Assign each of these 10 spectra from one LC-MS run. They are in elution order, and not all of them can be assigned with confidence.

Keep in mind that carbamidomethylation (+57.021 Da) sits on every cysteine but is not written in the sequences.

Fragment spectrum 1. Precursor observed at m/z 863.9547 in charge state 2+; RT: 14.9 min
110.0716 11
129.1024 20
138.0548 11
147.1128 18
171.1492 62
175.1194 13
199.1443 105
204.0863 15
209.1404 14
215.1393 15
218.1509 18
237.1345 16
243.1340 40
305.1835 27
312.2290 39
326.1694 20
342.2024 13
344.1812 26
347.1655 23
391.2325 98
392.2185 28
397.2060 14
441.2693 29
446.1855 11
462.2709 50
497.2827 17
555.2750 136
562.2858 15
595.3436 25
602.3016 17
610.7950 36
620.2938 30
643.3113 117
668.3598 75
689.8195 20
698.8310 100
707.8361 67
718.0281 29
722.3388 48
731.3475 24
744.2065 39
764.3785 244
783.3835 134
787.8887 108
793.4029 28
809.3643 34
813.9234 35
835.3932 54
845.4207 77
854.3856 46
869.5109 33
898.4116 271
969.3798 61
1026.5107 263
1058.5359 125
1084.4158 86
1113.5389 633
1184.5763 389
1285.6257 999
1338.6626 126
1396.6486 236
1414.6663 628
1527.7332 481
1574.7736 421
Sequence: VVIETASKDDIYSSAK with an M+1 precursor
Probability correct: 99%
Not ruled out: n/a
Order taken from the database: none
Labelled peaks:
110.0716 11 ?
129.1024 20 y1-H2O
138.0548 11 ?
147.1128 18 y1
171.1492 62 a2
175.1194 13 ?
199.1443 105 b2
204.0863 15 ?
209.1404 14 ?
215.1393 15 IE-CO internal
218.1509 18 y2
237.1345 16 ?
243.1340 40 IE internal
305.1835 27 y3
312.2290 39 b3
326.1694 20 IET-H2O internal
342.2024 13 VIE internal
344.1812 26 IET internal
347.1655 23 ?
391.2325 98 ?
392.2185 28 y4
397.2060 14 ?
441.2693 29 b4
446.1855 11 SKDD internal
462.2709 50 ?
497.2827 17 ?
555.2750 136 y5
562.2858 15 ?
595.3436 25 b6-H2O
602.3016 17 ?
610.7950 36 ?
620.2938 30 ?
643.3113 117 y12²⁺
668.3598 75 y6
689.8195 20 ?
698.8310 100 y13-H2O²⁺
707.8361 67 y13²⁺
718.0281 29 ?
722.3388 48 ?
731.3475 24 ?
744.2065 39 ?
764.3785 244 y14²⁺
783.3835 134 y7
787.8887 108 ?
793.4029 28 ?
809.3643 34 ?
813.9234 35 y15²⁺
835.3932 54 ?
845.4207 77 ?
854.3856 46 ?
869.5109 33 ?
898.4116 271 y8
969.3798 61 ?
1026.5107 263 y9
1058.5359 125 b10
1084.4158 86 ?
1113.5389 633 y10
1184.5763 389 y11
1285.6257 999 y12
1338.6626 126 ?
1396.6486 236 y13-H2O
1414.6663 628 y13
1527.7332 481 y14
1574.7736 421 ?

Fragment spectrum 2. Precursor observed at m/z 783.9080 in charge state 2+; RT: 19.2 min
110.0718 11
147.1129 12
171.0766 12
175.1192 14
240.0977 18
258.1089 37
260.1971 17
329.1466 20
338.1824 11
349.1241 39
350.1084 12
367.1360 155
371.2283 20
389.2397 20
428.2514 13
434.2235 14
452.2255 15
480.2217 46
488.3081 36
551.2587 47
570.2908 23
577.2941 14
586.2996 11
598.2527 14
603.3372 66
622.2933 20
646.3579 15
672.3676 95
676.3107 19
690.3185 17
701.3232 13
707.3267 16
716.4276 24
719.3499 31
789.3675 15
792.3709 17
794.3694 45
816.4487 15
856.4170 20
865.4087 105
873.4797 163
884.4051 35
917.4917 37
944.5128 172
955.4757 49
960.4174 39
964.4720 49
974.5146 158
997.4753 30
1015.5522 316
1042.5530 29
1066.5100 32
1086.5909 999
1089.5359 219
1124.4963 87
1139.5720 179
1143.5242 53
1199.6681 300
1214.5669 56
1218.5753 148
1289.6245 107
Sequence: DNHIAAAGGITAAVER with an M+1 precursor
Probability correct: 99%
Not ruled out: n/a
Order taken from the database: D1-H3, G9-I10, T11-E15
Labelled peaks:
110.0718 11 immonium H
147.1129 12 ?
171.0766 12 ?
175.1192 14 y1
240.0977 18 ?
258.1089 37 ?
260.1971 17 ?
329.1466 20 ?
338.1824 11 ?
349.1241 39 b3-H2O
350.1084 12 b3-NH3
367.1360 155 b3
371.2283 20 ?
389.2397 20 ?
428.2514 13 ?
434.2235 14 ?
452.2255 15 b10-NH3²⁺
480.2217 46 b4
488.3081 36 ?
551.2587 47 b5
570.2908 23 ?
577.2941 14 ?
586.2996 11 ?
598.2527 14 ?
603.3372 66 ?
622.2933 20 b6
646.3579 15 y6
672.3676 95 ?
676.3107 19 b7-NH3
690.3185 17 ?
701.3232 13 ?
707.3267 16 ?
716.4276 24 ?
719.3499 31 ?
789.3675 15 b9-H2O
792.3709 17 ?
794.3694 45 ?
816.4487 15 y8
856.4170 20 ?
865.4087 105 ?
873.4797 163 y9
884.4051 35 ?
917.4917 37 ?
944.5128 172 y10
955.4757 49 ?
960.4174 39 ?
964.4720 49 ?
974.5146 158 ?
997.4753 30 ?
1015.5522 316 y11
1042.5530 29 ?
1066.5100 32 ?
1086.5909 999 y12
1089.5359 219 ?
1124.4963 87 ?
1139.5720 179 ?
1143.5242 53 ?
1199.6681 300 y13
1214.5669 56 ?
1218.5753 148 ?
1289.6245 107 ?

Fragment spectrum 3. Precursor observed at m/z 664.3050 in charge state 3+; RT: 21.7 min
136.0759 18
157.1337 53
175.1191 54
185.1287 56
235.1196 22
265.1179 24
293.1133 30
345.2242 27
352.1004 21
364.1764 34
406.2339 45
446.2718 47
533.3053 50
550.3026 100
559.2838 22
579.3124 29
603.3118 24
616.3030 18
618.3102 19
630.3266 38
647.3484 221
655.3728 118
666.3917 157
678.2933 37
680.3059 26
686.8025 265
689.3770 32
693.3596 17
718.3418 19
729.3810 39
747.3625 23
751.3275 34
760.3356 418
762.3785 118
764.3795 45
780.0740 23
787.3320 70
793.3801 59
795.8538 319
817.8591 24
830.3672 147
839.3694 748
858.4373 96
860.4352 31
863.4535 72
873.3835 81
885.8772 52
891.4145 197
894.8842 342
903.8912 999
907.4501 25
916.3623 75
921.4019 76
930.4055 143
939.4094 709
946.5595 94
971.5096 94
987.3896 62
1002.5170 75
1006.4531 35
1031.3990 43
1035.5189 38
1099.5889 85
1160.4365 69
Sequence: LAESAFGTVSDEDNSTAVR with a sodium ion in place of a proton (+21.982 Da); the site is not settled
Probability correct: 90%
Not ruled out: n/a
Labelled peaks:
136.0759 18 ?
157.1337 53 a2
175.1191 54 y1
185.1287 56 b2
235.1196 22 ?
265.1179 24 ?
293.1133 30 ?
345.2242 27 y3
352.1004 21 ?
364.1764 34 ?
406.2339 45 ?
446.2718 47 y4
533.3053 50 y5
550.3026 100 ?
559.2838 22 ?
579.3124 29 ?
603.3118 24 ?
616.3030 18 ?
618.3102 19 ?
630.3266 38 y6-NH3
647.3484 221 y6
655.3728 118 ?
666.3917 157 ?
678.2933 37 y13-NH3²⁺
680.3059 26 ?
686.8025 265 y13²⁺
689.3770 32 ?
693.3596 17 ?
718.3418 19 ?
729.3810 39 ?
747.3625 23 ?
751.3275 34 y14-H2O²⁺
760.3356 418 y14²⁺
762.3785 118 y7
764.3795 45 ?
780.0740 23 ?
787.3320 70 ?
793.3801 59 ?
795.8538 319 y15²⁺
817.8591 24 ?
830.3672 147 y16-H2O²⁺
839.3694 748 y16²⁺
858.4373 96 b9-H2O
860.4352 31 ?
863.4535 72 ?
873.3835 81 ?
885.8772 52 ?
891.4145 197 y8
894.8842 342 y17-H2O²⁺
903.8912 999 y17²⁺
907.4501 25 ?
916.3623 75 ?
921.4019 76 ?
930.4055 143 y18-H2O²⁺
939.4094 709 y18²⁺
946.5595 94 ?
971.5096 94 ?
987.3896 62 ?
1002.5170 75 ?
1006.4531 35 ?
1031.3990 43 ?
1035.5189 38 ?
1099.5889 85 ?
1160.4365 69 ?

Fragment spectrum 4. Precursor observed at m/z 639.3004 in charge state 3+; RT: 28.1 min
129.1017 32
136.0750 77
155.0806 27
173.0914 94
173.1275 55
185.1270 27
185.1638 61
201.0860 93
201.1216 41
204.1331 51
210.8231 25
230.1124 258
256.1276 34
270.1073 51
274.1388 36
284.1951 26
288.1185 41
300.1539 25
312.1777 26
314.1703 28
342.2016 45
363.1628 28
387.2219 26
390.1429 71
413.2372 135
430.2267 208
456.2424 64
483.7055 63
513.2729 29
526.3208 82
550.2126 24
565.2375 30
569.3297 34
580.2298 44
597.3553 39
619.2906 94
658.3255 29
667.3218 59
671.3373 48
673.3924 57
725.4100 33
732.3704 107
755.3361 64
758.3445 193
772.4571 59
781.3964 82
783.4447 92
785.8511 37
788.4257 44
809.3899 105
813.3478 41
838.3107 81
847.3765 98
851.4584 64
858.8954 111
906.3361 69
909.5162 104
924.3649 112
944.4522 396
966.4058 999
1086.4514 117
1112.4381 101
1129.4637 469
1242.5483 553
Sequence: AESISSVLYPNDSTPEGK and a sodium ion in place of a proton (+21.982 Da), position not fixed by the fragments
Probability correct: 40%
Not ruled out: n/a
Labelled peaks:
129.1017 32 y1-H2O
136.0750 77 immonium Y
155.0806 27 ?
173.0914 94 a2
173.1275 55 SI-CO internal
185.1270 27 ?
185.1638 61 ?
201.0860 93 b2
201.1216 41 SI internal
204.1331 51 y2
210.8231 25 ?
230.1124 258 ?
256.1276 34 SSV-H2O internal
270.1073 51 b3-H2O
274.1388 36 SSV internal
284.1951 26 ?
288.1185 41 b3
300.1539 25 ?
312.1777 26 ?
314.1703 28 ?
342.2016 45 ?
363.1628 28 ?
387.2219 26 ISSV internal
390.1429 71 ?
413.2372 135 ?
430.2267 208 y4
456.2424 64 ?
483.7055 63 y9²⁺
513.2729 29 ?
526.3208 82 ?
550.2126 24 ?
565.2375 30 y10²⁺
569.3297 34 ?
580.2298 44 ?
597.3553 39 ?
619.2906 94 ?
658.3255 29 ?
667.3218 59 ?
671.3373 48 ?
673.3924 57 ?
725.4100 33 ?
732.3704 107 ?
755.3361 64 ?
758.3445 193 y14²⁺
772.4571 59 ?
781.3964 82 ?
783.4447 92 ?
785.8511 37 ?
788.4257 44 ?
809.3899 105 ?
813.3478 41 ?
838.3107 81 ?
847.3765 98 ?
851.4584 64 ?
858.8954 111 ?
906.3361 69 ?
909.5162 104 ?
924.3649 112 ?
944.4522 396 ?
966.4058 999 y9
1086.4514 117 ?
1112.4381 101 y10-NH3
1129.4637 469 y10
1242.5483 553 y11

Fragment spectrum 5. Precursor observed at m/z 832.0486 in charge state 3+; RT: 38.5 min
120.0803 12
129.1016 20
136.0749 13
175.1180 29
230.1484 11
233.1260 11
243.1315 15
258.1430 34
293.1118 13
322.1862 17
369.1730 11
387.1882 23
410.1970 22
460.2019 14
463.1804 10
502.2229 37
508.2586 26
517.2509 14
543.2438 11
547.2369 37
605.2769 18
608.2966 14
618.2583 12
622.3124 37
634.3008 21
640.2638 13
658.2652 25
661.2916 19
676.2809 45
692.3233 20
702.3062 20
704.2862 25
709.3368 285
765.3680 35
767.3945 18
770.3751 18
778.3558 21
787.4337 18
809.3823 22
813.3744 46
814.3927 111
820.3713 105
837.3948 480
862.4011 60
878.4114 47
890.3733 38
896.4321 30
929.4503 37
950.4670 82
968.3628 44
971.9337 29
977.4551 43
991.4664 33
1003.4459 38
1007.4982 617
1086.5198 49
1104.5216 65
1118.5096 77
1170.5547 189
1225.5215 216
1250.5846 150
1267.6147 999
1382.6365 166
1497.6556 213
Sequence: SGIEYESTKDDPYGIQSNWFR with an M+2 precursor
Probability correct: 99%
Not ruled out: n/a
Order taken from the database: S1-I3, E6-T8
Labelled peaks:
120.0803 12 immonium F
129.1016 20 ?
136.0749 13 immonium Y
175.1180 29 y1
230.1484 11 a3
233.1260 11 ?
243.1315 15 IE internal
258.1430 34 b3
293.1118 13 EY internal
322.1862 17 y2
369.1730 11 b4-H2O
387.1882 23 b4
410.1970 22 y6-H2O²⁺
460.2019 14 TKDD internal
463.1804 10 ?
502.2229 37 ?
508.2586 26 y3
517.2509 14 ?
543.2438 11 ?
547.2369 37 b10-NH3²⁺
605.2769 18 y4-NH3
608.2966 14 ?
618.2583 12 ?
622.3124 37 y4
634.3008 21 y10²⁺
640.2638 13 ?
658.2652 25 ?
661.2916 19 b6-H2O
676.2809 45 ?
692.3233 20 y5-NH3
702.3062 20 ?
704.2862 25 ?
709.3368 285 y5
765.3680 35 ?
767.3945 18 ?
770.3751 18 ?
778.3558 21 ?
787.4337 18 ?
809.3823 22 ?
813.3744 46 y13²⁺
814.3927 111 ?
820.3713 105 y6-NH3
837.3948 480 y6
862.4011 60 ?
878.4114 47 ?
890.3733 38 ?
896.4321 30 ?
929.4503 37 ?
950.4670 82 y7
968.3628 44 ?
971.9337 29 y16²⁺
977.4551 43 b9-H2O
991.4664 33 ?
1003.4459 38 ?
1007.4982 617 y8
1086.5198 49 ?
1104.5216 65 ?
1118.5096 77 ?
1170.5547 189 y9
1225.5215 216 b11
1250.5846 150 y10-NH3
1267.6147 999 y10
1382.6365 166 y11
1497.6556 213 y12

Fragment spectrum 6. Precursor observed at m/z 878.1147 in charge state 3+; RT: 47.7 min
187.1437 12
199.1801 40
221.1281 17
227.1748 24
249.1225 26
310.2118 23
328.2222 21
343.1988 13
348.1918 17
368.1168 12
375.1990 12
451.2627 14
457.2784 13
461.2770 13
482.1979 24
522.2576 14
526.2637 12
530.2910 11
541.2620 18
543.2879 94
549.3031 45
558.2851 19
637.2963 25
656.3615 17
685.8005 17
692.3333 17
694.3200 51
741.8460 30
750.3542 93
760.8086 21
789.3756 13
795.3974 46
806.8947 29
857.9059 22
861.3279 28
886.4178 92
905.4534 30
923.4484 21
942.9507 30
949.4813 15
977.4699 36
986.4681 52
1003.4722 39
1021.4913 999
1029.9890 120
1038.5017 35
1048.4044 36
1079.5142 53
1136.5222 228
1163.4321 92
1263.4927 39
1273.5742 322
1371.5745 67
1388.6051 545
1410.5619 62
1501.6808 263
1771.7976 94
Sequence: IITFVSSIGNVIN[Deamidated]HDPETNEYLR
Probability correct: 95%
Not ruled out: n/a
Order taken from the database: N10-V11, P16-E17, T18-E20, Y21-R23
Labelled peaks:
187.1437 12 ?
199.1801 40 a2
221.1281 17 TF-CO internal
227.1748 24 b2
249.1225 26 TF internal
310.2118 23 b3-H2O
328.2222 21 b3
343.1988 13 ?
348.1918 17 TFV internal
368.1168 12 N[Deamidated]HD internal
375.1990 12 ?
451.2627 14 y3
457.2784 13 b4-H2O
461.2770 13 ITFV internal
482.1979 24 ?
522.2576 14 ?
526.2637 12 ?
530.2910 11 ?
541.2620 18 ?
543.2879 94 ?
549.3031 45 ?
558.2851 19 ?
637.2963 25 y10²⁺
656.3615 17 ?
685.8005 17 y11-H2O²⁺
692.3333 17 ?
694.3200 51 ?
741.8460 30 ?
750.3542 93 ?
760.8086 21 ?
789.3756 13 ?
795.3974 46 y6
806.8947 29 ?
857.9059 22 y14²⁺
861.3279 28 ?
886.4178 92 y15²⁺
905.4534 30 ?
923.4484 21 ?
942.9507 30 y16²⁺
949.4813 15 ?
977.4699 36 y17-H2O²⁺
986.4681 52 y17²⁺
1003.4722 39 y8-H2O
1021.4913 999 y8
1029.9890 120 y18²⁺
1038.5017 35 ?
1048.4044 36 ?
1079.5142 53 y19²⁺
1136.5222 228 y9
1163.4321 92 ?
1263.4927 39 ?
1273.5742 322 y10
1371.5745 67 y11-NH3
1388.6051 545 y11
1410.5619 62 ?
1501.6808 263 y12
1771.7976 94 y15

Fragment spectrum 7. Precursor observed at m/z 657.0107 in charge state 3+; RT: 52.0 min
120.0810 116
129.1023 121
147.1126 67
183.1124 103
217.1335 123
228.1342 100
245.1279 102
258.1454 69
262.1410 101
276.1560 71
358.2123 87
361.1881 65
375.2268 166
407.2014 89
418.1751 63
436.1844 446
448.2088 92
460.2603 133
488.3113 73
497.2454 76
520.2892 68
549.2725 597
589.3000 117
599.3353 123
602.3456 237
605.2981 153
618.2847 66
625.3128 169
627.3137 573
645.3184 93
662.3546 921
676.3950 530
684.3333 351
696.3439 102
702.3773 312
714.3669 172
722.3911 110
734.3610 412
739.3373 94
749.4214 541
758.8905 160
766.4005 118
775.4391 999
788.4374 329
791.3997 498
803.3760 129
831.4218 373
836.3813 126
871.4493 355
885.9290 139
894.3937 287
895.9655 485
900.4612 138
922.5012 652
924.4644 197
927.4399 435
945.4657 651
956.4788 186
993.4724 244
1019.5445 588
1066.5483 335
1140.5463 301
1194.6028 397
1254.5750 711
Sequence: LNPEAHIQW[Dioxidation]VFNILDK
Probability correct: 85%
Not ruled out: n/a
Order taken from the database: L1-N2, P3-I7, W9-V10
Labelled peaks:
120.0810 116 immonium F
129.1023 121 y1-H2O
147.1126 67 y1
183.1124 103 ?
217.1335 123 ?
228.1342 100 b2
245.1279 102 ?
258.1454 69 ?
262.1410 101 y2
276.1560 71 ?
358.2123 87 ?
361.1881 65 ?
375.2268 166 y3
407.2014 89 ?
418.1751 63 ?
436.1844 446 ?
448.2088 92 ?
460.2603 133 ?
488.3113 73 y4
497.2454 76 ?
520.2892 68 ?
549.2725 597 ?
589.3000 117 y9-NH3²⁺
599.3353 123 ?
602.3456 237 y5
605.2981 153 ?
618.2847 66 ?
625.3128 169 ?
627.3137 573 ?
645.3184 93 ?
662.3546 921 ?
676.3950 530 ?
684.3333 351 b11²⁺
696.3439 102 ?
702.3773 312 ?
714.3669 172 y11-NH3²⁺
722.3911 110 ?
734.3610 412 ?
739.3373 94 ?
749.4214 541 y6
758.8905 160 ?
766.4005 118 ?
775.4391 999 ?
788.4374 329 ?
791.3997 498 ?
803.3760 129 ?
831.4218 373 ?
836.3813 126 ?
871.4493 355 y14²⁺
885.9290 139 ?
894.3937 287 ?
895.9655 485 ?
900.4612 138 ?
922.5012 652 ?
924.4644 197 ?
927.4399 435 ?
945.4657 651 ?
956.4788 186 ?
993.4724 244 ?
1019.5445 588 ?
1066.5483 335 y8
1140.5463 301 ?
1194.6028 397 y9
1254.5750 711 ?

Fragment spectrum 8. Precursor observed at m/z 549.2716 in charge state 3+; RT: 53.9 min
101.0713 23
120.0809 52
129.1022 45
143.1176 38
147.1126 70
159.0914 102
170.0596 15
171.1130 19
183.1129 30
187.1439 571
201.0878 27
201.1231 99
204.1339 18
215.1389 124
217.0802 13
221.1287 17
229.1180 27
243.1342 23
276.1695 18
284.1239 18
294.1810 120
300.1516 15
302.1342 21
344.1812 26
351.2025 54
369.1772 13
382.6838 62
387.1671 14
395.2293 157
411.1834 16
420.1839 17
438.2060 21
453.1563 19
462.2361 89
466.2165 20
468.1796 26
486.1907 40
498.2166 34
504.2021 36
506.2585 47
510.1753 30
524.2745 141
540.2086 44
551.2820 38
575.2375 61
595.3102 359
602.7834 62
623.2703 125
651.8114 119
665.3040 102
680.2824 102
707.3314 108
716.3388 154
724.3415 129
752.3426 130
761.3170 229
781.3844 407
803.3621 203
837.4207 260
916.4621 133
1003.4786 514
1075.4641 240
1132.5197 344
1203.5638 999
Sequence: TLEVAESIWAETFK with a sodium ion in place of a proton (+21.982 Da); the site is not settled
Probability correct: 90%
Not ruled out: n/a
Labelled peaks:
101.0713 23 ?
120.0809 52 immonium F
129.1022 45 y1-H2O
143.1176 38 VA-CO internal
147.1126 70 y1
159.0914 102 immonium W
170.0596 15 ?
171.1130 19 VA internal
183.1129 30 SI-H2O internal
187.1439 571 a2
201.0878 27 AE internal
201.1231 99 SI internal
204.1339 18 ?
215.1389 124 b2
217.0802 13 ?
221.1287 17 ?
229.1180 27 EV internal
243.1342 23 LE internal
276.1695 18 y2-H2O
284.1239 18 AET-H2O internal
294.1810 120 y2
300.1516 15 ?
302.1342 21 AET internal
344.1812 26 b3
351.2025 54 ?
369.1772 13 ?
382.6838 62 y6-NH3²⁺
387.1671 14 WAE internal
395.2293 157 y3
411.1834 16 ?
420.1839 17 ?
438.2060 21 ?
453.1563 19 ?
462.2361 89 ?
466.2165 20 ?
468.1796 26 ?
486.1907 40 ?
498.2166 34 ?
504.2021 36 ?
506.2585 47 y4-H2O
510.1753 30 ?
524.2745 141 y4
540.2086 44 ?
551.2820 38 ?
575.2375 61 ?
595.3102 359 y5
602.7834 62 ?
623.2703 125 ?
651.8114 119 y11²⁺
665.3040 102 b6
680.2824 102 ?
707.3314 108 y12-H2O²⁺
716.3388 154 y12²⁺
724.3415 129 ?
752.3426 130 b7
761.3170 229 ?
781.3844 407 y6
803.3621 203 ?
837.4207 260 ?
916.4621 133 ?
1003.4786 514 ?
1075.4641 240 ?
1132.5197 344 y9
1203.5638 999 y10

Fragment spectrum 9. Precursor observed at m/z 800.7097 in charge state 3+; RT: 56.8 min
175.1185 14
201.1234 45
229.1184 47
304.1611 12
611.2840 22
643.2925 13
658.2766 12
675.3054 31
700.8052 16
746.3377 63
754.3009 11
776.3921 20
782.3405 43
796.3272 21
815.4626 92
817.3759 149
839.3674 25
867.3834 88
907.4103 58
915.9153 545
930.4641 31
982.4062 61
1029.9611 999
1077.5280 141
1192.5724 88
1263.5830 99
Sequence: DLLPMPGIYDADFIAANQEER with a sodium ion in place of a proton (+21.982 Da); the site is not settled
Probability correct: 90%
Not ruled out: n/a
Labelled peaks:
175.1185 14 y1
201.1234 45 a2
229.1184 47 b2
304.1611 12 y2
611.2840 22 ?
643.2925 13 ?
658.2766 12 y5-NH3
675.3054 31 y5
700.8052 16 y12²⁺
746.3377 63 y6
754.3009 11 ?
776.3921 20 ?
782.3405 43 y13²⁺
796.3272 21 ?
815.4626 92 ?
817.3759 149 y7
839.3674 25 ?
867.3834 88 y15²⁺
907.4103 58 y16-NH3²⁺
915.9153 545 y16²⁺
930.4641 31 y8
982.4062 61 ?
1029.9611 999 y18²⁺
1077.5280 141 y9
1192.5724 88 y10
1263.5830 99 y11

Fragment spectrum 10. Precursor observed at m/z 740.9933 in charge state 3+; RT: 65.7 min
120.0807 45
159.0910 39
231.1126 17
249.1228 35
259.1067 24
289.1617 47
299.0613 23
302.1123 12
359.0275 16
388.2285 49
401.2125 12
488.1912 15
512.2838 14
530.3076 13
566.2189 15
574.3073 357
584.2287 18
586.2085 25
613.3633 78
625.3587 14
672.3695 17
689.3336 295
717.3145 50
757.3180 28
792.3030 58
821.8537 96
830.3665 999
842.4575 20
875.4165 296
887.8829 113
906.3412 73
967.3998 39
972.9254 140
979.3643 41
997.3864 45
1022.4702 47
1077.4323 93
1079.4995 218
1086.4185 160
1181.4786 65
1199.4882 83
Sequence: EFGIDPENAFGFWDWVGGR, carrying a sodium ion in place of a proton (+21.982 Da) at an undetermined site
Probability correct: 90%
Not ruled out: n/a
Labelled peaks:
120.0807 45 immonium F
159.0910 39 immonium W
231.1126 17 ?
249.1228 35 a2
259.1067 24 b2-H2O
289.1617 47 y3
299.0613 23 ?
302.1123 12 WD internal
359.0275 16 ?
388.2285 49 y4
401.2125 12 ?
488.1912 15 WDW internal
512.2838 14 ?
530.3076 13 ?
566.2189 15 ?
574.3073 357 y5
584.2287 18 ?
586.2085 25 ?
613.3633 78 ?
625.3587 14 ?
672.3695 17 ?
689.3336 295 y6
717.3145 50 ?
757.3180 28 ?
792.3030 58 b7-H2O
821.8537 96 y14-NH3²⁺
830.3665 999 y14²⁺
842.4575 20 ?
875.4165 296 y7
887.8829 113 y15²⁺
906.3412 73 ?
967.3998 39 ?
972.9254 140 y17²⁺
979.3643 41 ?
997.3864 45 ?
1022.4702 47 y8
1077.4323 93 ?
1079.4995 218 y9
1086.4185 160 ?
1181.4786 65 b11-H2O
1199.4882 83 b11

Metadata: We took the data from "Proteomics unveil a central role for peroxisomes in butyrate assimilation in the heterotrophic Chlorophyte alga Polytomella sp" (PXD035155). Sampled organism(s): Polytomella sp. SAG 198.80. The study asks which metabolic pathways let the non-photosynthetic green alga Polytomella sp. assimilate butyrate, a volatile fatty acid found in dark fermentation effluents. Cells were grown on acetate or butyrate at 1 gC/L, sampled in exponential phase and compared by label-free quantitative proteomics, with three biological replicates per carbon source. Recorded for this sample: strain: SAG 198.80; material: cells; medium: HAP medium with acetate (1 gC/L); time: exponential growth phase. enzyme=trypsin. Note that the instrument was Q Exactive HF.